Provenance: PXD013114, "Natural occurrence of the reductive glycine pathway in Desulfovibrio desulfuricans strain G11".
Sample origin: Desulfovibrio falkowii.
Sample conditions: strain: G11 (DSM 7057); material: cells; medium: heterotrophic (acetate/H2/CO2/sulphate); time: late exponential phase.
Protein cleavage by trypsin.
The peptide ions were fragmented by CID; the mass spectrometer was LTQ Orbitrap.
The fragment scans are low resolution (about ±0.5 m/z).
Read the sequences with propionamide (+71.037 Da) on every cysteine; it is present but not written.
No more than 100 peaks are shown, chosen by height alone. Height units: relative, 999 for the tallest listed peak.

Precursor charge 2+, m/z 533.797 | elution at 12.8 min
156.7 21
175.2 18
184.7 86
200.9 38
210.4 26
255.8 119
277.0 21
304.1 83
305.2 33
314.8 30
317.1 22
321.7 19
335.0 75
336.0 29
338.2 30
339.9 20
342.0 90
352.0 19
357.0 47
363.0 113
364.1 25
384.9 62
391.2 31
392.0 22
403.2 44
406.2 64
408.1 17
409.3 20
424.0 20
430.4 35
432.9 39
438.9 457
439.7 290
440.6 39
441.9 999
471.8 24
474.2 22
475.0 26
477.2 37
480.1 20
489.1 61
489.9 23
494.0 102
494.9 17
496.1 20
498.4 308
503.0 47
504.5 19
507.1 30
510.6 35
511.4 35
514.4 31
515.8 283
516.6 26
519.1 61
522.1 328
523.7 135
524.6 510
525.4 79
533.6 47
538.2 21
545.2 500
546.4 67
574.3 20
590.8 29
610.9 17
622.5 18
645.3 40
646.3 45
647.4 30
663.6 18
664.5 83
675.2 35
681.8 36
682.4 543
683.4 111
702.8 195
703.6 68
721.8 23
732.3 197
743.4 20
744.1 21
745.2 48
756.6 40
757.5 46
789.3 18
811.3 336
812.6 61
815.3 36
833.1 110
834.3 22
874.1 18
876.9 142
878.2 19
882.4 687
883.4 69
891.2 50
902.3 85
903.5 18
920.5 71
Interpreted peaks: 335.0 is y3 | 545.2 is y5 | 682.4 is y6 | 342.0 is y6++ | 811.3 is y7 | 882.4 is y8 | 441.9 is y8++ | 498.4 is y9++ | 255.8 is b3 | 522.1 is b5 | 732.3 is b7 | 833.1 is b8 | 920.5 is b9 | 317.1 is y3-H2O | 815.3 is b8-H2O | 902.3 is b9-H2O | 357.0 is a4 | 524.6 is p-H2O++ | 546.4 is y5 isotope | 683.4 is y6 isotope | 834.3 is b8 isotope | 883.4 is y8 isotope
Potential peptides: {"ALAEHPITSK": "confident"}
Mods: none; Monoisotopic mass: 1065.5819 Da; Matched intensity: 56%; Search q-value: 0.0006; Protein: Aldehyde ferredoxin oxidoreductase C-terminal domain-containing protein (Defa_04250, A0ABQ0E5E6); Location: 228-237; Measured neutral mass: 1065.579 Da; Order not shown by the fragments: P6-I7